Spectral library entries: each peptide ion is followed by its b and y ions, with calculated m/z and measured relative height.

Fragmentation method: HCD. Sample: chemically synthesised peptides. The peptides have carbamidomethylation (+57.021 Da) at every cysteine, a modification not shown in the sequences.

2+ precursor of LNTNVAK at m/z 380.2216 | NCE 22
147.113 : 21 <y1>
218.150 : 11 <y2>
228.134 : 43 <b2>
532.309 : 100 <y5>
646.352 : 85 <y6>

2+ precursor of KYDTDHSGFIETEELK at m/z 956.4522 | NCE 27
147.113 : 22 <y1>
260.197 : 65 <y2>
389.239 : 24 <y3>
407.193 : 40 <b3>
518.282 : 19 <y4>
619.330 : 47 <y5>
623.267 : 80 <b5>
748.372 : 34 <y6>
753.360 : 24 <y13^2>
760.326 : 49 <b6>
762.336 : 33 <b13^2>
810.873 : 52 <y14^2>
826.857 : 100 <b14^2>
847.358 : 25 <b7>
883.399 : 74 <b15^2>
892.405 : 81 <y15^2>
1051.448 : 19 <b9>
1065.546 : 28 <y9>
1152.578 : 23 <y10>
1164.532 : 34 <b10>
1289.637 : 76 <y11>
1293.575 : 27 <b11>
1404.664 : 18 <y12>
1505.712 : 18 <y13>
1652.708 : 27 <b14>

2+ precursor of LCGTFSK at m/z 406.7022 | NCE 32
147.113 : 14 <y1>
234.145 : 44 <y2>
274.122 : 11 <b2>
331.143 : 1 <b3>
350.160 : 8 <y6^2>
381.213 : 29 <y3>
482.261 : 11 <y4>
539.282 : 77 <y5>
699.313 : 100 <y6>

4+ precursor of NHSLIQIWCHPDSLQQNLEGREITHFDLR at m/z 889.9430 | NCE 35
175.119 : 23 <y1>
252.109 : 59 <b2>
288.203 : 100 <y2>
339.141 : 15 <b3>
403.230 : 3 <y3>
452.225 : 7 <b4>
550.298 : 4 <y4>
565.309 : 9 <b5>
622.331 : 6 <y10^2>
687.357 : 6 <y5>
693.368 : 11 <b6>
788.405 : 3 <y6>
802.403 : 4 <y20^3>
806.452 : 9 <b7>
864.445 : 5 <y14^2>
901.489 : 5 <y7>
928.474 : 5 <y15^2>
955.468 : 4 <y23^3>
1028.532 : 20 <y17^2>
1030.532 : 5 <y8>
1036.492 : 7 <b17^2>
1086.046 : 5 <y18^2>
1102.554 : 8 <y27^3>
1134.572 : 53 <y19^2>
1152.562 : 6 <b9>
1203.101 : 7 <y20^2>
1283.117 : 7 <y21^2>
1376.156 : 8 <y22^2>

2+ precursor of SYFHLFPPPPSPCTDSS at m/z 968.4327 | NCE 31
193.082 : 8 <y2>
251.103 : 5 <b2>
398.171 : 2 <b3>
409.157 : 3 <y4>
495.248 : 11 <b8^2>
535.230 : 56 <b4>
543.774 : 5 <b9^2>
569.187 : 7 <y5>
635.816 : 1 <b11^2>
648.314 : 86 <b5>
666.240 : 100 <y6>
753.272 : 8 <y7>
795.382 : 94 <b6>
850.325 : 19 <y8>
892.435 : 21 <b7>
947.378 : 84 <y9>
989.488 : 14 <b8>
1044.430 : 46 <y10>
1086.541 : 9 <b9>
1141.483 : 75 <y11>
1183.594 : 3 <b10>
1270.625 : 12 <b11>
1288.551 : 2 <y12>
1527.709 : 1 <b13>

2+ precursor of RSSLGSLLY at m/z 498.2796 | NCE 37
182.081 : 66 <y1>
222.632 : 1 <b4^2>
244.140 : 1 <b2>
251.143 : 1 <b5^2>
294.659 : 2 <b6^2>
295.165 : 14 <y2>
331.172 : 3 <b3>
444.257 : 5 <b4>
501.278 : 9 <b5>
552.303 : 1 <y5>
588.310 : 71 <b6>
701.394 : 100 <b7>
814.478 : 25 <b8>

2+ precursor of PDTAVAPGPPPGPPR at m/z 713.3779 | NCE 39
175.119 : 47 <y1>
213.087 : 26 <b2>
272.172 : 6 <y2>
314.135 : 35 <b3>
385.172 : 24 <b4>
523.299 : 6 <y5>
717.404 : 10 <y7>
774.426 : 10 <y8>
871.478 : 100 <y9>
942.516 : 32 <y10>
1041.584 : 8 <y11>

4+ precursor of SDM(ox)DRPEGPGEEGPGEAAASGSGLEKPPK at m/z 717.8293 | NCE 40
147.113 : 6 <y1>
157.109 : 1 <y4^3>
171.113 : 2 <y3^2>
203.066 : 5 <b2>
244.166 : 29 <y2>
299.682 : 1 <y5^2>
311.118 : 1 <b5^2>
341.218 : 100 <y3>
350.102 : 1 <b3>
356.224 : 1 <y6^2>
359.645 : 2 <b6^2>
384.734 : 2 <y7^2>
428.250 : 3 <y8^2>
452.677 : 2 <b8^2>
456.761 : 3 <y9^2>
465.129 : 1 <b4>
469.313 : 16 <y4>
499.263 : 2 <y16^3>
500.277 : 5 <y10^2>
501.203 : 1 <b9^2>
518.270 : 1 <y17^3>
529.714 : 3 <b10^2>
535.796 : 3 <y11^2>
571.314 : 3 <y12^2>
594.235 : 4 <b11^2>
598.356 : 6 <y5>
606.833 : 2 <y13^2>
621.230 : 21 <b5>
658.757 : 1 <b12^2>
671.354 : 1 <y14^2>
687.267 : 2 <b13^2>
699.865 : 2 <y15^2>
711.440 : 2 <y6>
748.391 : 4 <y16^2>
764.304 : 1 <b15^2>
768.461 : 6 <y7>
776.902 : 3 <y17^2>
828.826 : 1 <b16^2>
847.325 : 11 <b7>
855.493 : 4 <y8>
904.346 : 18 <b8>
912.515 : 9 <y9>
934.455 : 1 <y20^2>
999.547 : 12 <y10>
1058.421 : 4 <b10>
1070.584 : 8 <y11>
1141.621 : 5 <y12>
1187.463 : 3 <b11>
1212.658 : 4 <y13>
1316.506 : 2 <b12>
1373.527 : 2 <b13>
1398.722 : 1 <y15>

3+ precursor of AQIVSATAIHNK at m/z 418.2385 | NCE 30
131.081 : 10 <y2^2>
147.113 : 13 <y1>
200.103 : 97 <b2>
261.156 : 23 <y2>
291.672 : 6 <y5^2>
313.187 : 13 <b3>
342.195 : 13 <y6^2>
377.714 : 12 <y7^2>
398.215 : 54 <y3>
421.230 : 29 <y8^2>
470.764 : 23 <y9^2>
511.299 : 27 <y4>
527.306 : 4 <y10^2>
582.336 : 33 <y5>
683.383 : 41 <y6>
754.421 : 24 <y7>
841.453 : 100 <y8>
940.521 : 12 <y9>

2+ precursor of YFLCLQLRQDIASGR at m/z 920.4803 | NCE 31
175.119 : 25 <y1>
232.140 : 6 <y2>
311.139 : 30 <b2>
390.210 : 13 <y4>
424.223 : 7 <b3>
503.294 : 100 <y5>
618.321 : 5 <y6>
628.857 : 5 <y11^2>
669.337 : 7 <b10^2>
746.379 : 8 <y7>
765.414 : 5 <y13^2>
825.396 : 6 <b6>
902.480 : 7 <y8>
1337.667 : 70 <b10>

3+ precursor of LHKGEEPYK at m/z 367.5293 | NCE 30
147.113 : 100 <y1>
204.118 : 29 <y3^2>
251.150 : 58 <b2>
310.176 : 65 <y2>
347.680 : 8 <b6^2>
396.206 : 29 <b7^2>
407.229 : 97 <y3>
425.719 : 11 <y7^2>
494.248 : 94 <y8^2>
536.271 : 8 <y4>
565.309 : 10 <b5>
694.352 : 22 <b6>
722.336 : 70 <y6>
850.430 : 39 <y7>

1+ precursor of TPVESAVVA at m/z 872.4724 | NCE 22
189.123 : 1 <y2>
199.108 : 1 <b2>
288.192 : 1 <y3>
298.176 : 2 <b3>
427.219 : 10 <b4>
446.261 : 1 <y5>
514.251 : 7 <b5>
575.304 : 3 <y6>
585.288 : 32 <b6>
674.372 : 1 <y7>
684.356 : 100 <b7>
771.425 : 1 <y8>
783.425 : 72 <b8>